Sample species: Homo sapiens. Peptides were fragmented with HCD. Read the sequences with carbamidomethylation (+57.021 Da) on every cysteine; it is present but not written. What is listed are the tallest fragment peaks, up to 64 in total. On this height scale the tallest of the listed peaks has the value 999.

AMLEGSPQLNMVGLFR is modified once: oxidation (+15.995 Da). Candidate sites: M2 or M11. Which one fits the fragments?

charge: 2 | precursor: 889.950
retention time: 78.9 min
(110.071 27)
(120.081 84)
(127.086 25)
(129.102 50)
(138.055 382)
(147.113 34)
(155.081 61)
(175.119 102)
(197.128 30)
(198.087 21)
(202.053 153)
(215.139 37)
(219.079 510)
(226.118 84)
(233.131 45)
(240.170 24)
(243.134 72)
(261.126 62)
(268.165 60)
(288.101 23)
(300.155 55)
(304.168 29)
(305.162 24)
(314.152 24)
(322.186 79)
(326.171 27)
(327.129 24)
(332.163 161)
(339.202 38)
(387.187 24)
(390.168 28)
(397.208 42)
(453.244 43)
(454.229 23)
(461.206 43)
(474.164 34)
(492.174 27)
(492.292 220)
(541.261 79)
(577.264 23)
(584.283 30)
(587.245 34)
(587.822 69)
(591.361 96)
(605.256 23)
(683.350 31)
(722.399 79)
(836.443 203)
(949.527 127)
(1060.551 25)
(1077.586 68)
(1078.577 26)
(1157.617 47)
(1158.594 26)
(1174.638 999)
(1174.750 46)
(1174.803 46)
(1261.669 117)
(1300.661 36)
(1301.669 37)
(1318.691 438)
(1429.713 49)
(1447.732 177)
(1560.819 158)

The peptide is AM(ox)LEGSPQLNMVGLFR; the site is M2. A modification at M2 accounts for b2 at 219.079, y10 at 1174.638 and y12 at 1318.691, whereas one at M11 does not.

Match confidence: 99%
Interpreted peaks: [(120.08, "immonium F"), (155.08, "b2-CH4SO"), (175.12, "y1"), (215.14, "internal-LE-CO"), (219.08, "b2"), (226.12, "internal-PQ"), (233.13, "internal-M(ox)L-CO"), (243.13, "internal-LE"), (261.13, "internal-M(ox)L"), (268.17, "b3-CH4SO"), (300.16, "internal-LEG"), (304.17, "a3"), (305.16, "y2-NH3"), (314.15, "b3-H2O"), (322.19, "y2"), (332.16, "b3"), (339.20, "internal-PQL"), (387.19, "internal-LEGS"), (390.17, "internal-M(ox)LE"), (397.21, "b4-CH4SO"), (453.24, "internal-PQLN"), (454.23, "b5-CH4SO"), (461.21, "b4"), (492.29, "y4"), (541.26, "b6-CH4SO"), (577.26, "a6"), (584.28, "internal-PQLNM"), (587.25, "b6-H2O"), (587.82, "y10^2"), (591.36, "y5"), (605.26, "b6"), (683.35, "internal-PQLNMV"), (722.40, "y6"), (836.44, "y7"), (949.53, "y8"), (1060.55, "y9-NH3"), (1077.59, "y9"), (1157.62, "y10-NH3"), (1174.64, "y10"), (1261.67, "y11"), (1301.67, "y12-NH3"), (1318.69, "y12"), (1429.71, "y13-H2O"), (1447.73, "y13"), (1560.82, "y14")]